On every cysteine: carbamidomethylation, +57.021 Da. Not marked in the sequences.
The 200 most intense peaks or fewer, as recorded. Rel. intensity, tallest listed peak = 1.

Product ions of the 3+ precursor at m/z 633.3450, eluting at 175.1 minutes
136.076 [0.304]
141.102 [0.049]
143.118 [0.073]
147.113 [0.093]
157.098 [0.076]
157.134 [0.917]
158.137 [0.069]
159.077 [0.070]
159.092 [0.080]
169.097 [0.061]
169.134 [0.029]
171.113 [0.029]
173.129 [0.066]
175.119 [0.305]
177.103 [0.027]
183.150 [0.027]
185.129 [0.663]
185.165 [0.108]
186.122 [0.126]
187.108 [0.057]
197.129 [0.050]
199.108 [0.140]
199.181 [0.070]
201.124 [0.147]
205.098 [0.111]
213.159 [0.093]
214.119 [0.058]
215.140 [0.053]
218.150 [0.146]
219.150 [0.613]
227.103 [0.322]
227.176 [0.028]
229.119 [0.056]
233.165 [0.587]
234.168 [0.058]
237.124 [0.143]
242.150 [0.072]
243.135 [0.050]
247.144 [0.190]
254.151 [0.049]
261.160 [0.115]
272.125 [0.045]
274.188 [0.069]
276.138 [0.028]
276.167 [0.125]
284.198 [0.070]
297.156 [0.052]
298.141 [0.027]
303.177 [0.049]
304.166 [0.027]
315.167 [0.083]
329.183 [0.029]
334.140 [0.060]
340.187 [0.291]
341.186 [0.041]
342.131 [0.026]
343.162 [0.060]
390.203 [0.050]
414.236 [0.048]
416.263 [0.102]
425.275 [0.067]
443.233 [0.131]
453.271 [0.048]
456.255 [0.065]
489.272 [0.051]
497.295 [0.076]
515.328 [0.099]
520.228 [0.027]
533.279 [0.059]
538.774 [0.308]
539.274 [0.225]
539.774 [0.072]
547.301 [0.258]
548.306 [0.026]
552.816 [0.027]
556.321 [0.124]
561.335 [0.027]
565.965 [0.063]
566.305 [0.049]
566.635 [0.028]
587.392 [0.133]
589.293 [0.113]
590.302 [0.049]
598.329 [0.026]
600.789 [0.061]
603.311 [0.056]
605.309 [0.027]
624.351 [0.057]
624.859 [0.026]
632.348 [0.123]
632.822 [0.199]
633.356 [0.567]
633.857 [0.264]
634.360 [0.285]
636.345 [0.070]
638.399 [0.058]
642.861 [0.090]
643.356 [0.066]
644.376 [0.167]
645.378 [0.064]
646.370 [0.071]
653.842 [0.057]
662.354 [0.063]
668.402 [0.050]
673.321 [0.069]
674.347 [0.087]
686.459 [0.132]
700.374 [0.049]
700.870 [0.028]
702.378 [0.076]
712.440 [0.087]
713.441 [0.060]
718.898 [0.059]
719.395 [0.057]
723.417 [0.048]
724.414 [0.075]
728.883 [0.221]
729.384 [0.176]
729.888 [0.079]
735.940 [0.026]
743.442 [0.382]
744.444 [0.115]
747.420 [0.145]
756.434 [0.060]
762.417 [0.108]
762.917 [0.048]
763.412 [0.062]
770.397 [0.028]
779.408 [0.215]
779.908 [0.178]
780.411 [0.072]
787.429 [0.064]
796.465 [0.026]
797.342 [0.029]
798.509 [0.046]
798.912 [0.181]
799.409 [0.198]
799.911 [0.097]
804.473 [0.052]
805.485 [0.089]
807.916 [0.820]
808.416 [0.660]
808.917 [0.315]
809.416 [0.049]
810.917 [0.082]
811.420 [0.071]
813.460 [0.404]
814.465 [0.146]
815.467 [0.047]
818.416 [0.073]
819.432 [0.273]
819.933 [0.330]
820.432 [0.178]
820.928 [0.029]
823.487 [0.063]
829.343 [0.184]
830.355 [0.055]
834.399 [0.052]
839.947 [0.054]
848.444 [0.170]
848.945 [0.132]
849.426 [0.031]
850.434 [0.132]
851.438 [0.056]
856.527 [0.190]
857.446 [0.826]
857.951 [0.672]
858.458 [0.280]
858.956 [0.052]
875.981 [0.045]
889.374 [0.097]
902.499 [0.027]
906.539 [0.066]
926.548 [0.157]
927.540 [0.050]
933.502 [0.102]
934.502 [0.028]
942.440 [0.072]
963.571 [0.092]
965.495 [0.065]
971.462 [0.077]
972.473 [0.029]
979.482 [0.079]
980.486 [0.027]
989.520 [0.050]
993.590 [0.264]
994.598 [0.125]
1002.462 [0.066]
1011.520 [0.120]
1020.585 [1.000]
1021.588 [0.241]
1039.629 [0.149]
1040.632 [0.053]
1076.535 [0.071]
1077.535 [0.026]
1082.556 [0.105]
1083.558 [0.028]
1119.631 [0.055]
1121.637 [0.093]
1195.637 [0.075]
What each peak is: [(175.119, "y1"), (303.177, "y2"), (416.263, "y3"), (515.328, "y4"), (644.376, "y5"), (743.442, "y6"), (856.527, "y7"), (993.590, "y8"), (497.295, "y8++"), (1121.637, "y9"), (642.861, "y10++"), (700.374, "y11++"), (728.883, "y12++"), (779.408, "y13++"), (807.916, "y14++"), (857.446, "y15++"), (185.129, "b2"), (284.198, "b3"), (552.816, "y9-NH3++"), (770.397, "y13-H2O++"), (798.912, "y14-H2O++"), (799.409, "y14-NH3++"), (848.444, "y15-H2O++"), (157.134, "a2"), (315.167, "int VGTG"), (136.076, "immonium Y"), (158.137, "a2 13C"), (645.378, "y5 13C"), (700.870, "y11++ 13C"), (729.384, "y12++ 13C"), (729.888, "y12++ 13C2"), (744.444, "y6 13C"), (779.908, "y13++ 13C"), (780.411, "y13++ 13C2"), (799.911, "y14-NH3++ 13C"), (808.416, "y14++ 13C"), (808.917, "y14++ 13C2"), (809.416, "y14++ 13C3"), (848.945, "y15-H2O++ 13C"), (857.951, "y15++ 13C"), (858.458, "y15++ 13C2"), (858.956, "y15++ 13C3"), (994.598, "y8 13C")]
Possible peptides:
1) AIVGTGDYQHIVEVLQR | 99%
Mods: none
Chemical formula: C84H136N24O26
Monoisotopic mass: 1897.0058 Da
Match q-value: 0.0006
Residues the ladder does not order: A1-I2
Another precursor seems to contribute: FINSLQLASHLANVGDAK, charge 3, m/z 633.34; its peaks: y1 147.113, y2 218.150, b2 261.160, y6 603.311, y7 674.347, y8 787.429, y10 1011.520, y11 1082.556, y12 1195.637

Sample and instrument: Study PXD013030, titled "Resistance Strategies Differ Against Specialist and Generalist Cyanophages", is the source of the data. Conditions of this sample: organism: Synechococcus; treatment: cyanophage infection. The proteins had been digested by trypsin. Acquisition details: instrument Q Exactive, fragmentation HCD.